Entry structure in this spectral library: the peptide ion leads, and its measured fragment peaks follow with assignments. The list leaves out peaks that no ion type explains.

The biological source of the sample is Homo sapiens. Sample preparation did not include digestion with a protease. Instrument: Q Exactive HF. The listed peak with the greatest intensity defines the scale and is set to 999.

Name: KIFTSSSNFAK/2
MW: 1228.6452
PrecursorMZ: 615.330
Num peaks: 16
120.081 57 imm. F
129.103 534 y(1)-H2O
130.087 36 y(1)-NH3
147.113 107 y(1)
224.176 26 b(2)-H2O
242.187 54 b(2)
371.244 28 b(3)-H2O
653.327 30 y(6)
740.360 142 y(7)
841.407 186 y(8)
865.444 41 b(8)
970.466 29 y(9)-H2O
988.476 999 y(9)
1012.513 41 b(9)
1101.561 330 y(10)
1229.649 656 precursor
Match confidence: 99%

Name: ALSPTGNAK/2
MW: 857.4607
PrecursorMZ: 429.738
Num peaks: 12
129.103 510 y(1)-H2O
130.087 65 y(1)-NH3
147.113 135 y(1)
157.134 396 a(2)
185.129 261 b(2)
201.124 48 y(2)-NH3
272.161 65 b(3)
389.216 83 y(4)
490.264 165 y(5)
587.317 890 y(6)
656.339 391 y(7)-H2O
674.349 999 y(7)
Match confidence: 99%

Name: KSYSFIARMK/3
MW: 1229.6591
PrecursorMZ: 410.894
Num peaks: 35
120.081 378 imm. F
129.103 295 y(1)-H2O
130.087 47 y(1)-NH3
136.076 291 imm. Y
147.113 65 y(1)
199.108 32 b(2)-NH3
216.135 22 b(2)
223.108 372 internal-SY-CO
228.146 35 internal-AR
233.093 22 internal-SY-H2O
251.103 116 internal-SY
253.150 24 y(4)(2+)
278.154 26 y(2)
320.125 41 internal-SYS-H2O
338.136 53 internal-SYS
362.173 21 b(3)-NH3
448.220 121 b(4)-H2O
449.204 63 b(4)-NH3
466.231 95 b(4)
477.266 27 b(8)(2+)
487.282 66 y(4)-H2O
488.266 132 y(4)-NH3
505.293 999 y(4)
542.785 29 b(9)(2+)
585.305 29 a(5)
595.290 109 b(5)-H2O
596.271 24 b(5)-NH3
601.349 26 y(5)-NH3
613.300 192 b(5)
618.377 632 y(5)
765.446 346 y(6)
835.452 19 y(7)-NH3
852.478 704 y(7)
1015.537 50 y(8)
1102.574 251 y(9)
Match confidence: 99%

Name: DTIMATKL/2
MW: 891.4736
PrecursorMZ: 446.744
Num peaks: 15
132.102 66 y(1)
189.088 376 a(2)
199.072 92 b(2)-H2O
217.083 269 b(2)
260.198 278 y(2)
301.188 66 internal-ATK
304.134 59 internal-MAT
312.156 287 b(3)-H2O
330.167 90 b(3)
361.246 189 y(3)
432.229 44 internal-MATK
432.283 467 y(4)
545.313 123 y(5)-H2O
563.324 999 y(5)
676.408 479 y(6)
Match confidence: 99%